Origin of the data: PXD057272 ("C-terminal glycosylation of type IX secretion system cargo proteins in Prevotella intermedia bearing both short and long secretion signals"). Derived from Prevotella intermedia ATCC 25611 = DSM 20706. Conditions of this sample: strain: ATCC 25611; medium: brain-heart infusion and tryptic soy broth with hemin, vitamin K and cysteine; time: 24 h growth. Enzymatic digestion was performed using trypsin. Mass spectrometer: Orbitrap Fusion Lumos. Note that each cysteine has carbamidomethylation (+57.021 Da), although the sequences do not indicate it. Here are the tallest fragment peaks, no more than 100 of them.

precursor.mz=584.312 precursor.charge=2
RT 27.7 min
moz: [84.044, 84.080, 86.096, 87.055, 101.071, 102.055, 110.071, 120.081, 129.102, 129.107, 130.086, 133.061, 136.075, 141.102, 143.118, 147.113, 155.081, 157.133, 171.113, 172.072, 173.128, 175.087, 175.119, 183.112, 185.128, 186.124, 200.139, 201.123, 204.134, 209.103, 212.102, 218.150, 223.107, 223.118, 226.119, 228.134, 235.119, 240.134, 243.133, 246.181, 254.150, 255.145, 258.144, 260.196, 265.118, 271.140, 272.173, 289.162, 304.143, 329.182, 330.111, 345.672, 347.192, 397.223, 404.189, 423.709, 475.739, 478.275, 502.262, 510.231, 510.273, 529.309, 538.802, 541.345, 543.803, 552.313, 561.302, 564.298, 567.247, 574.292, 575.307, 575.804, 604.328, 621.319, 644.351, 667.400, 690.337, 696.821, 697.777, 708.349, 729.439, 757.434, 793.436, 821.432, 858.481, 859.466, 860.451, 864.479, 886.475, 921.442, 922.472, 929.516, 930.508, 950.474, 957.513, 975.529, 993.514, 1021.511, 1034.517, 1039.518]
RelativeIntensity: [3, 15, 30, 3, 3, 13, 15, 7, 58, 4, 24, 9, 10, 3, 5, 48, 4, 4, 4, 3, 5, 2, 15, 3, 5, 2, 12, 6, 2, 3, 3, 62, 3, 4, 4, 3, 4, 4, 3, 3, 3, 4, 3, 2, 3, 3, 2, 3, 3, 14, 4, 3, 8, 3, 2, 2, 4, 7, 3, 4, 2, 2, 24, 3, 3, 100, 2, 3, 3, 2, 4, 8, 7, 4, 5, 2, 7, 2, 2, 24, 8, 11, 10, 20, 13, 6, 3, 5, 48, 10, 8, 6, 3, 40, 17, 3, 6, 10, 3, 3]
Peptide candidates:
  M[Oxidation]RFLGSIEAK: 99%
Formula: C51H86N14O15S; Monoisotopic mass: 1166.6118 Da; Explained intensity: 69%; Backbone bonds with an ion: 7 of 9; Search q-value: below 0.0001; Source protein: Transcriptional regulator MraZ (mraZ, A0A2M8TW90); Protein positions: 1-10; Measured neutral mass: 1166.609 Da; Stretches of unproven order: M1-R2, F3-L4
What each peak is: 84.044 = immonium E-H2O; 84.080 = immonium K-NH3; 86.096 = immonium L/I; 102.055 = immonium E; 120.081 = immonium F; 129.102 = y1-H2O; 130.086 = y1-NH3; 147.113 = y1; 200.139 = y2-H2O; 201.123 = y2-NH3; 218.150 = y2; 240.134 = int LGS-H2O; 258.144 = int LGS; 304.143 = b2; 329.182 = y3-H2O; 345.672 = b6-H2O²⁺; 347.192 = y3; 475.739 = b8²⁺; 552.313 = precursor-CH4SO²⁺; 564.298 = b4; 575.307 = precursor-H2O²⁺; 575.804 = precursor-NH3²⁺; 604.328 = y6; 621.319 = b5; 644.351 = b6-CH4SO; 690.337 = b6-H2O; 708.349 = b6; 757.434 = b7-CH4SO; 793.436 = a7; 821.432 = b7; 864.479 = y8; 886.475 = b8-CH4SO; 950.474 = b8; 957.513 = b9-CH4SO; 993.514 = a9; 1021.511 = b9